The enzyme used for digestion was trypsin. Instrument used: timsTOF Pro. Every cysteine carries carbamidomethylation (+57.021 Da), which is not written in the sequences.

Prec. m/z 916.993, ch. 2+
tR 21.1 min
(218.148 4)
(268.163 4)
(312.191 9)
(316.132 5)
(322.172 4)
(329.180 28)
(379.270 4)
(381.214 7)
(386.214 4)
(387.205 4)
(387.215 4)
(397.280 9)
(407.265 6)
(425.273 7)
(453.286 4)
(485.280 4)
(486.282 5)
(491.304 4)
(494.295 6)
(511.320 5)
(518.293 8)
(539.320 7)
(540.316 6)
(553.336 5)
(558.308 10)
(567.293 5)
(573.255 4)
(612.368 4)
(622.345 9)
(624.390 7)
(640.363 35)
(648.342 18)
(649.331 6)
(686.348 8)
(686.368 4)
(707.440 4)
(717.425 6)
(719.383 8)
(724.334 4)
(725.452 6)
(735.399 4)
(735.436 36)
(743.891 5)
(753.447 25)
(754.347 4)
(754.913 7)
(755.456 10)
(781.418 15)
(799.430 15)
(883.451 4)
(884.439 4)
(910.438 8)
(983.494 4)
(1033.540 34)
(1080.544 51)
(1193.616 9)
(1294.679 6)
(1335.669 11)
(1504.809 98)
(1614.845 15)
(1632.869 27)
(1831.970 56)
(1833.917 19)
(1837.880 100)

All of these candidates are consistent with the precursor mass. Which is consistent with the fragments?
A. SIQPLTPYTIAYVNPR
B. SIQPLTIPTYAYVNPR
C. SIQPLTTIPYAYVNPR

Option B. Matched b and y ion counts: 11 for A, 14 for B and 11 for C.

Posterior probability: 99%
Labelled peaks: 1504.809 -> y13; 1080.544 -> y9; 735.436 -> b7-H2O; 640.363 -> b6; 329.180 -> b3; 1632.869 -> y14; 753.447 -> b7; 648.342 -> y5; 1614.845 -> y14-H2O; 312.191 -> int(PLT); 622.345 -> b6-H2O; 1193.616 -> y10; 719.383 -> y6; 425.273 -> int(PLTI); 539.320 -> b5; 725.452 -> a7; 1294.679 -> y11; 511.320 -> a5; 983.494 -> y8; 612.368 -> a6; 386.214 -> y3; 485.280 -> y4